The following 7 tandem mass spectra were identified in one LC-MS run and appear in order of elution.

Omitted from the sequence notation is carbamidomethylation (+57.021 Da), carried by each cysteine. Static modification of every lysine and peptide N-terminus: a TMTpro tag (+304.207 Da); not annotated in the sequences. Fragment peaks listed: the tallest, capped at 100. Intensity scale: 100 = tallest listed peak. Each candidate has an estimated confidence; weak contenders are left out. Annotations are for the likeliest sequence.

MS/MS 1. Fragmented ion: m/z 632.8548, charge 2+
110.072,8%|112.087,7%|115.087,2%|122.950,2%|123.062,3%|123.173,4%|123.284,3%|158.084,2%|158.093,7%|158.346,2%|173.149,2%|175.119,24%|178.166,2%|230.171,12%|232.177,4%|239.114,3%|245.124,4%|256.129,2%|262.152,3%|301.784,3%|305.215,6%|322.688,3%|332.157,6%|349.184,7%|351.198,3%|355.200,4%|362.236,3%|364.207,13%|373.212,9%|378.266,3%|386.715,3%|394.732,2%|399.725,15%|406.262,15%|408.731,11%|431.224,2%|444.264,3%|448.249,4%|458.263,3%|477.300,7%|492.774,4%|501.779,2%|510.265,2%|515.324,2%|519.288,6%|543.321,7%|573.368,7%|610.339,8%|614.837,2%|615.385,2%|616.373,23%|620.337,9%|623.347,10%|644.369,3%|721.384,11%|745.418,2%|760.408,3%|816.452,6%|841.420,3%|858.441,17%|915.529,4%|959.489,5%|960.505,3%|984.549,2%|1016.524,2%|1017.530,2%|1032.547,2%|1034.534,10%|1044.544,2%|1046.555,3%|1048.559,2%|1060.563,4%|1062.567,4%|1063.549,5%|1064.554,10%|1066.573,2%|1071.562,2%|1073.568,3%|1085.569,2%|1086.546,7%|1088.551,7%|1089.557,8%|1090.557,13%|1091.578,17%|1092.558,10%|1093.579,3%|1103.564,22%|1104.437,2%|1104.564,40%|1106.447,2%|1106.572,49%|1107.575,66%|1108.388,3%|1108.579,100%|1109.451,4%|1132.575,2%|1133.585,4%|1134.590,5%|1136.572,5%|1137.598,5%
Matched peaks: 110.072 Imm-H | 112.087 Imm-R-NH3 | 158.093 y1-NH3 | 175.119 y1 | 245.124 y2-NH3 | 262.152 y2 | 305.215 tag ion | 332.157 y3-NH3 | 349.184 y3 | 364.207 b4-H2O++ | 373.212 b4++ | 378.266 a1 | 399.725 b5-H2O++ | 406.262 b1 | 408.731 b5++ | 431.224 y4-NH3 | 448.249 y4 | 458.263 b6++ | 492.774 b7-H2O++ | 501.779 b7++ | 515.324 a2 | 519.288 y5 | 543.321 b2 | 616.373 a3 | 620.337 y6 | 623.347 parent-H2O++ | 644.369 b3 | 721.384 y7 | 745.418 b4 | 816.452 b5 | 841.420 y8-NH3 | 858.441 y8 | 915.529 b6 | 984.549 b7-H2O
Candidates, best first: {"THTTAVSSR picked at isotope +1": "high"}
Molecular formula: C46[13C]7H91N15[15N]2O18 | Intensity explained: 32%

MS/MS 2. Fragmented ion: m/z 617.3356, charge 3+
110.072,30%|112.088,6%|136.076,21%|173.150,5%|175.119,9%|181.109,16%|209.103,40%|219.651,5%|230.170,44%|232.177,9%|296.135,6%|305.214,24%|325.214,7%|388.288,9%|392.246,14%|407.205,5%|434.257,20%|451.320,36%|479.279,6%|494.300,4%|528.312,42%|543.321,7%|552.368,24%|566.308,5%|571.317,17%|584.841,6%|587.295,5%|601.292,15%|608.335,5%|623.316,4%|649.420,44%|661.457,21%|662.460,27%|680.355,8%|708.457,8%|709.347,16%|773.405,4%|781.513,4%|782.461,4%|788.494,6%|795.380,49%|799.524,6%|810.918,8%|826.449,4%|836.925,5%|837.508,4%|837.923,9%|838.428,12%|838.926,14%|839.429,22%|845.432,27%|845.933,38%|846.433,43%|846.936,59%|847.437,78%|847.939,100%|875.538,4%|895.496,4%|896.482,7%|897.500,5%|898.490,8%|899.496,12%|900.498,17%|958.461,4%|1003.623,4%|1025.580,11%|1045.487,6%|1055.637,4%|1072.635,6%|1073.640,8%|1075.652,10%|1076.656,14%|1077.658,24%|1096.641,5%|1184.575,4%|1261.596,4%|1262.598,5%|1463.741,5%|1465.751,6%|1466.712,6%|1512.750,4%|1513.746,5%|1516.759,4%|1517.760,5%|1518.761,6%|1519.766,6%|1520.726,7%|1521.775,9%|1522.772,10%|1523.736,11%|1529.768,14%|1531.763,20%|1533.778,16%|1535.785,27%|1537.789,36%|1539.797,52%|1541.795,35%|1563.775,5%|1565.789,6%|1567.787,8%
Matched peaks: 112.088 Imm-R-NH3 | 136.076 Imm-Y | 305.214 tag ion | 325.214 y3++ | 392.246 b1 | 451.320 y1 | 479.279 b2 | 528.312 y6++ | 552.368 y2 | 566.308 b3 | 601.292 b8++ | 649.420 y3 | 680.355 b4 | 788.494 y4-NH3 | 795.380 b5
Candidates, best first: {"SSSNDYSRPTK": "high"}
Molecular formula: C66[13C]14H130N18[15N]4O27 | Intensity explained: 20%

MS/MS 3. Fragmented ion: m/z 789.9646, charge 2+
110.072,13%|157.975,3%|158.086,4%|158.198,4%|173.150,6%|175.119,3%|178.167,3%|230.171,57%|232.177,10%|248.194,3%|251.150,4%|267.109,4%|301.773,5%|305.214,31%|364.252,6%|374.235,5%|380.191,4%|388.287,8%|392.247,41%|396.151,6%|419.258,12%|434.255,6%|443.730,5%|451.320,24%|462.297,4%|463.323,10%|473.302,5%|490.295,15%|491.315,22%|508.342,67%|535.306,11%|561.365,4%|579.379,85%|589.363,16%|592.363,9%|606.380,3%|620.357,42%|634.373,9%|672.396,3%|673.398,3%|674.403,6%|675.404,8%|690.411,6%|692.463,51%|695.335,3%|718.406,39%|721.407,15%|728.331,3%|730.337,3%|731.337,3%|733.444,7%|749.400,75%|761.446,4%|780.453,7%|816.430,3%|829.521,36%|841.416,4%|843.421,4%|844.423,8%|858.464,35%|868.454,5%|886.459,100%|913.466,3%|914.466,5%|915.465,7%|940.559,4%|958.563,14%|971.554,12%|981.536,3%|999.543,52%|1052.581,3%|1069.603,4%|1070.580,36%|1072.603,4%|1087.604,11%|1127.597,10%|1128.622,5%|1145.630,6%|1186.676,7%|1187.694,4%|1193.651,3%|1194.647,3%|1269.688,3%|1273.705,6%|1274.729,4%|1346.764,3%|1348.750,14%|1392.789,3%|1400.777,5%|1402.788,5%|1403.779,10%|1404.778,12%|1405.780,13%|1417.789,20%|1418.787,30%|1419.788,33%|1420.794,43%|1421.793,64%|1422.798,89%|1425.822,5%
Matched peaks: 110.072 Imm-H | 251.150 internal HL | 267.109 internal EH | 305.214 tag ion | 364.252 a1 | 380.191 internal EHL | 392.247 b1 | 396.151 internal EEH | 443.730 b5++ | 451.320 y1 | 463.323 a2 | 473.302 b2-H2O | 491.315 b2 | 508.342 y2 | 535.306 y7-H2O++ | 561.365 y3-H2O | 579.379 y3 | 592.363 a3 | 620.357 b3 | 692.463 y4 | 721.407 a4 | 749.400 b4 | 780.453 parent-H2O++ | 829.521 y5 | 858.464 a5 | 868.454 b5-H2O | 886.459 b5 | 940.559 y6-H2O | 958.563 y6 | 971.554 a6 | 981.536 b6-H2O | 999.543 b6 | 1069.603 y7-H2O | 1070.580 b7 | 1087.604 y7 | 1127.597 b8 | 1186.676 y8
Candidates, best first: {"SVEEHLAGK picked at isotope +1": "high"}
Molecular formula: C57[13C]14H118N14[15N]4O21 | Intensity explained: 56%

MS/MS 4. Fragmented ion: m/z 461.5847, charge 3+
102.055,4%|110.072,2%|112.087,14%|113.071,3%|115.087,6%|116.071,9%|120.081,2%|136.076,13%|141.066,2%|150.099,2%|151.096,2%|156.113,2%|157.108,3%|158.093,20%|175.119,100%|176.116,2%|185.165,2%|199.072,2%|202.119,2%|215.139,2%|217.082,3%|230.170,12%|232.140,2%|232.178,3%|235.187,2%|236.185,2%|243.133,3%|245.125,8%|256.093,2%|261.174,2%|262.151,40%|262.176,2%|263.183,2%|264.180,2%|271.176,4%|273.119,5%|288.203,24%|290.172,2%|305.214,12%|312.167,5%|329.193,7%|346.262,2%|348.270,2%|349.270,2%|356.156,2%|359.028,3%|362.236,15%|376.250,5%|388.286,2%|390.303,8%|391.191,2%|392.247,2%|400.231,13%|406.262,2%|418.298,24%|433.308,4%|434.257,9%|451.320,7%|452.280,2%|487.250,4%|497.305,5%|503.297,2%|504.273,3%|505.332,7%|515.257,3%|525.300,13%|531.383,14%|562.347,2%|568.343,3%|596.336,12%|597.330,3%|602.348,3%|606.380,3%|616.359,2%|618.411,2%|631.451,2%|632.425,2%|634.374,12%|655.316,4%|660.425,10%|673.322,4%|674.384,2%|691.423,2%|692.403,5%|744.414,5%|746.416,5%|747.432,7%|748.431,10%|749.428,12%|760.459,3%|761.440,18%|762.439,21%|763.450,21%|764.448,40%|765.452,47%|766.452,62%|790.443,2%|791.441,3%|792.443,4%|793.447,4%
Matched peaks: 112.087 Imm-R-NH3 | 136.076 Imm-Y | 157.108 y1-H2O | 158.093 y1-NH3 | 175.119 y1 | 232.140 y2 | 305.214 tag ion | 312.167 y3-NH3 | 329.193 y3 | 362.236 b1 | 400.231 y4 | 497.305 a2 | 515.257 y5 | 525.300 b2 | 568.343 a3 | 596.336 b3 | 655.316 y7-H2O | 673.322 y7 | 748.431 b5-H2O | 749.428 b5-H2O isotope
Candidates, best first: {"GYALGTDAPGR picked at isotope +1": "high"}
Molecular formula: C54[13C]7H97N15[15N]2O19 | Intensity explained: 33%

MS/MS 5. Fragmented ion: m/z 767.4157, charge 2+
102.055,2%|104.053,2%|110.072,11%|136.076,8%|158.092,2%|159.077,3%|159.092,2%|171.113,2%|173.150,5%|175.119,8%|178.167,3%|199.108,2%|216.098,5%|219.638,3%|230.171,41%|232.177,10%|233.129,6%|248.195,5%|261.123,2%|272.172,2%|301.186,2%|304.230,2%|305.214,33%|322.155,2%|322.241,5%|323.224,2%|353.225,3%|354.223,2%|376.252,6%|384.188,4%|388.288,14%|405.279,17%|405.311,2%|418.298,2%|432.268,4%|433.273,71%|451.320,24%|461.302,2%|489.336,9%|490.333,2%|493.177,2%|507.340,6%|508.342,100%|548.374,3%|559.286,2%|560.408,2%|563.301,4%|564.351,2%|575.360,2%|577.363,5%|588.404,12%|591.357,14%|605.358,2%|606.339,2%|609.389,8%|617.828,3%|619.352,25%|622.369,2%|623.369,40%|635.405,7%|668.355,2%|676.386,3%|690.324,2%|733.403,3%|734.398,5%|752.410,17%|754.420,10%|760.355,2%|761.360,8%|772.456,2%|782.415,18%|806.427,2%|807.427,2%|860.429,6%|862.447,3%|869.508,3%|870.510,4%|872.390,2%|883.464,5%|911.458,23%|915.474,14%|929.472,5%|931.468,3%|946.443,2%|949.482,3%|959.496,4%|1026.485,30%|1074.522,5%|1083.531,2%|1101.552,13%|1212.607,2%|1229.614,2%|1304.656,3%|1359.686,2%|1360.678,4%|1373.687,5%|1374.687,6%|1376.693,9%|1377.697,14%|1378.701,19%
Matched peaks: 102.055 Imm-E | 136.076 Imm-Y | 159.092 Imm-W | 305.214 tag ion | 405.279 a1 | 433.273 b1 | 451.320 y1 | 490.333 y2-H2O | 508.342 y2 | 591.357 a2 | 605.358 y3-H2O | 606.339 y3-NH3 | 619.352 b2 | 623.369 y3 | 734.398 y4-H2O | 752.410 y4 | 754.420 a3 | 782.415 b3 | 883.464 a4 | 911.458 b4 | 915.474 y5 | 1026.485 b5 | 1101.552 y6
Candidates, best first: {"QWYEN(+0.98)GK": "high"}
Molecular formula: C58[13C]14H106N12[15N]4O20 | Intensity explained: 57%

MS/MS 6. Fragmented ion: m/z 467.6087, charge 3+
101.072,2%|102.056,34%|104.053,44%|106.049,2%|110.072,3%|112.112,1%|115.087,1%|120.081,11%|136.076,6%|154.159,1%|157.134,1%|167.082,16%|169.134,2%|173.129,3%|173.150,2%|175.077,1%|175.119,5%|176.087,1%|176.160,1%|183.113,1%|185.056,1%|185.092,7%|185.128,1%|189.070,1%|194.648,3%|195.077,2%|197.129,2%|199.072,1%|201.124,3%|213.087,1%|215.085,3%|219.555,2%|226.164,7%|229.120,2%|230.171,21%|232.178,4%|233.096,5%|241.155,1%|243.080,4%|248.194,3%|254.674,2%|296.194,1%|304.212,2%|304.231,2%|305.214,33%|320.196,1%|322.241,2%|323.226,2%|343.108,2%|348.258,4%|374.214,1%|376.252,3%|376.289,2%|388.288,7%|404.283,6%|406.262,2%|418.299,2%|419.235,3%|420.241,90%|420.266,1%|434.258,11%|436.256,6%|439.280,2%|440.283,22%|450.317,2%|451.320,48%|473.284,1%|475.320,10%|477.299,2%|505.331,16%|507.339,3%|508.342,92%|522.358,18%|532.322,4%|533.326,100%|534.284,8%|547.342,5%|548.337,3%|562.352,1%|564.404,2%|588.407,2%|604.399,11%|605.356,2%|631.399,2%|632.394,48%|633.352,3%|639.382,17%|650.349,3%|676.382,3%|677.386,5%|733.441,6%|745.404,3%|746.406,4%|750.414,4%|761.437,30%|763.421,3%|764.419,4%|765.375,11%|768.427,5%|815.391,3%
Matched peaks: 102.056 Imm-E | 104.053 Imm-M | 189.070 internal MG | 201.124 internal VE-CO | 226.164 y1++ | 229.120 internal VE | 254.674 y2++ | 305.214 tag ion | 320.196 y3++ | 420.241 b1 | 451.320 y1 | 505.331 a2 | 508.342 y2 | 533.326 b2 | 604.399 a3 | 632.394 b3 | 639.382 y3 | 733.441 a4 | 750.414 y4-H2O | 761.437 b4 | 768.427 y4
Candidates, best first: {"DLVEMGK picked at isotope +1": "high"}
Molecular formula: C49[13C]14H108N10[15N]4O18S | Intensity explained: 65%

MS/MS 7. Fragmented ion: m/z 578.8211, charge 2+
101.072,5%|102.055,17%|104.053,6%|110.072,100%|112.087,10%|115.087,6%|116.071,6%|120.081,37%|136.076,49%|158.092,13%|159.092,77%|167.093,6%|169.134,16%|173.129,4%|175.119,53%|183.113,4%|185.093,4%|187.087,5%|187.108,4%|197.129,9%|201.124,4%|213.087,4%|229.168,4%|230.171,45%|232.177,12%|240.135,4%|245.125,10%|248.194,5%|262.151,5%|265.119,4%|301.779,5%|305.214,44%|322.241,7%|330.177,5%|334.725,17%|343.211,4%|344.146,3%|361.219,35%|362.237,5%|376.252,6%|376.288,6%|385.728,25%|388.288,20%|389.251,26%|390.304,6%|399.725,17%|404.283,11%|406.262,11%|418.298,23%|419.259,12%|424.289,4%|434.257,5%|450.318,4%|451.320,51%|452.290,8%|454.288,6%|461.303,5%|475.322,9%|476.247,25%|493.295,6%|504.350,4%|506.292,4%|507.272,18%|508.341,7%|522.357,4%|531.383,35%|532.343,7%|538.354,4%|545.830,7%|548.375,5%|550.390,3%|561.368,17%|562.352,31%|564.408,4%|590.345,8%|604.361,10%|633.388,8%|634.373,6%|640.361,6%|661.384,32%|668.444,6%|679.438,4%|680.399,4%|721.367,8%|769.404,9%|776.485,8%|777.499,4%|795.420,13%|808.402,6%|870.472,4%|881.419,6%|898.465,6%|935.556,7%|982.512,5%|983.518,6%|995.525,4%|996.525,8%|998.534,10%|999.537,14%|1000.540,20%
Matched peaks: 112.087 Imm-R-NH3 | 120.081 Imm-F | 158.092 y1-NH3 | 175.119 y1 | 245.125 y2-NH3 | 262.151 y2 | 305.214 tag ion | 343.211 y3-H2O | 361.219 y3 | 424.289 a1 | 476.247 y4 | 680.399 b3 | 795.420 b4
Candidates, best first: {"FLDDVSR picked at isotope +1": "high"}
Molecular formula: C45[13C]7H83N11[15N]2O16 | Intensity explained: 20%

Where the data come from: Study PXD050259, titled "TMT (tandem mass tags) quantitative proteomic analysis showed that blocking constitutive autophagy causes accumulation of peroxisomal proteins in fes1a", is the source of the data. Sample source (organism): Arabidopsis thaliana. The study asks how autophagy contributes to acquired thermotolerance in Arabidopsis lacking the HSP70 co-chaperone FES1a. atg7 and atg7 fes1a seedlings were heat-acclimated, exposed to lethal heat stress and allowed to recover for 24 h, with unstressed seedlings as controls, in three biological replicates. Proteomes were compared by TMT quantitative proteomics. Sample details: material: seedlings; medium: MS solid medium. Digestion protease: trypsin. Instrument used: Q Exactive HF. Fragmentation used: HCD.